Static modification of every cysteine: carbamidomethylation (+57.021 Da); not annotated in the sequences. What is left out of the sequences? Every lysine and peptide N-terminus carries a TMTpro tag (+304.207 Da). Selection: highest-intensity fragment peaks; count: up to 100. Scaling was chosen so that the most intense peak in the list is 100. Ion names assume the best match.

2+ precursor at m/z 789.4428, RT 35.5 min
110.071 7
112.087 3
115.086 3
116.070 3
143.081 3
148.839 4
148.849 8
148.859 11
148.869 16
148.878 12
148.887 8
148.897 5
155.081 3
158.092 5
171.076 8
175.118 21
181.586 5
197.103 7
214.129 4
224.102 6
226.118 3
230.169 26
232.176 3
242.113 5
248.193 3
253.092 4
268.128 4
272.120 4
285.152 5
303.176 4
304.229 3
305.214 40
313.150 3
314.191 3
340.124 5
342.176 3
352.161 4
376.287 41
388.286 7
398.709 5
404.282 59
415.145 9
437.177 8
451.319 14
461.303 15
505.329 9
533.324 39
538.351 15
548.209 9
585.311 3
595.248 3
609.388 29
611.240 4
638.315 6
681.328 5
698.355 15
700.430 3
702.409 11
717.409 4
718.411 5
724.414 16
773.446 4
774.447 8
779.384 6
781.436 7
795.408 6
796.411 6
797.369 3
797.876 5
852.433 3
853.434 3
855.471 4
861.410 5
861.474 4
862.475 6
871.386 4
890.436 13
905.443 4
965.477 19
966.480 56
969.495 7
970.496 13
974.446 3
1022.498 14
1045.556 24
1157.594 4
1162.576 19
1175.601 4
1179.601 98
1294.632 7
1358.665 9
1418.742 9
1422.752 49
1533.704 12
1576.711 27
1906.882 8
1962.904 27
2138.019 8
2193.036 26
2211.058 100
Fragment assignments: y1 (451.319); y2 (538.351); y3 (609.388); y4 (724.414); y5 (861.474); y7 (1045.556); b1 (404.282); b2 (533.324); b4 (717.409); b6 (969.495); a1 (376.287); a2 (505.329); int SHD (340.124); int PSHD (437.177); int PSHDAS (595.248); imm(H) (110.071); cleaved tag (305.214)
ID: VEPSHDASK
Confidence in the match: 99%
Alternative assignments: -
Precursor error: +0.3 ppm | Explained intensity: 26% | Protein: Filamin-A (Flna, Q8BTM8) | Taxon: Mus musculus | Observed mass: 1576.871 Da

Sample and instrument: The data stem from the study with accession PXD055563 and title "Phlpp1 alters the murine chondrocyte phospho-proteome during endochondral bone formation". Derived from Mus musculus. Experimental condition: material: chondrocytes; extract: total protein (unenriched); fraction: 10. The peptides come from proteins digested with trypsin. The measurements were made on Orbitrap Fusion Lumos.